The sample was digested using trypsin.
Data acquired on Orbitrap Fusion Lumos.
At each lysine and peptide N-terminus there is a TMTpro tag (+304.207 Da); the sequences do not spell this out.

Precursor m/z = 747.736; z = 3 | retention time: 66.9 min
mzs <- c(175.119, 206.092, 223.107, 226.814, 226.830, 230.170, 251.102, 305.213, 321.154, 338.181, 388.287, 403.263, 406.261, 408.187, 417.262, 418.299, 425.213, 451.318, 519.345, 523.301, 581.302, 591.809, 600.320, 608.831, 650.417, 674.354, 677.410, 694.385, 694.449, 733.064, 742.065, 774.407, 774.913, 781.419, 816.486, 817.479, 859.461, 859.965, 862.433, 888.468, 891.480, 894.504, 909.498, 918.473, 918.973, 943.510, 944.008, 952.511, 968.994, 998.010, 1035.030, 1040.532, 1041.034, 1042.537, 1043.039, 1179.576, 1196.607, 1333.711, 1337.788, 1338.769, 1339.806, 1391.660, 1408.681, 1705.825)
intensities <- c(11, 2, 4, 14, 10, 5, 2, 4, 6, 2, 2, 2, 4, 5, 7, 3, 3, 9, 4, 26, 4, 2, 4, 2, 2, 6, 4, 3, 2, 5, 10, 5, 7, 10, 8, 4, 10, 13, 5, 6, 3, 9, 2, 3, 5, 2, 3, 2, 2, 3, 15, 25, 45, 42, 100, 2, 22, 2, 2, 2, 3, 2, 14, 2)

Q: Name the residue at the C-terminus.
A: R, arginine.

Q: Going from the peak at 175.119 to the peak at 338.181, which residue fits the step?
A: Here the gap is 163.062, a match for tyrosine (Y) with its residue mass of 163.063.

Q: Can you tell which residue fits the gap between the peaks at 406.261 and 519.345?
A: Gap: 113.084 | Match: leucine or isoleucine (L/I) | Residue mass: 113.084

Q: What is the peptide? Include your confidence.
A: TIGTRPDNGMLSLGVSYR, almost certain

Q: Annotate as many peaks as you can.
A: y1 (175.119), tag ion (305.213), y2-NH3 (321.154), y2 (338.181), b1 (406.261), y3-NH3 (408.187), b5²⁺ (417.262), y3 (425.213), b2 (519.345), b7²⁺ (523.301), y5 (581.302), b9-NH3²⁺ (600.320), b9²⁺ (608.831), b10²⁺ (674.354), b4 (677.410), y6 (694.385), p-NH3³⁺ (742.065), b12²⁺ (774.407), b12²⁺ M+1 (774.913), y7 (781.419), b5-NH3 (816.486), b14²⁺ (859.461), b14²⁺ M+1 (859.965), y8 (894.504), y17²⁺ (918.473), y17²⁺ M+1 (918.973), b16-H2O²⁺ (943.510), b16-NH3²⁺ (944.008), b16²⁺ (952.511), y11-NH3 (1179.576), y11 (1196.607), y13-NH3 (1391.660), y13 (1408.681), y16-NH3 (1705.825)

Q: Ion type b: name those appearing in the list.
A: b1, b2, b4, b5, b7, b9, b10, b12, b14 and b16.

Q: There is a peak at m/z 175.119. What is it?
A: Peak m/z 175.119 -> y1: the last residue (R), charge 1+.

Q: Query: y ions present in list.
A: y1, y2, y3, y5, y6, y7, y8, y11, y13 and y17.

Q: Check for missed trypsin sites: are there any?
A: None present.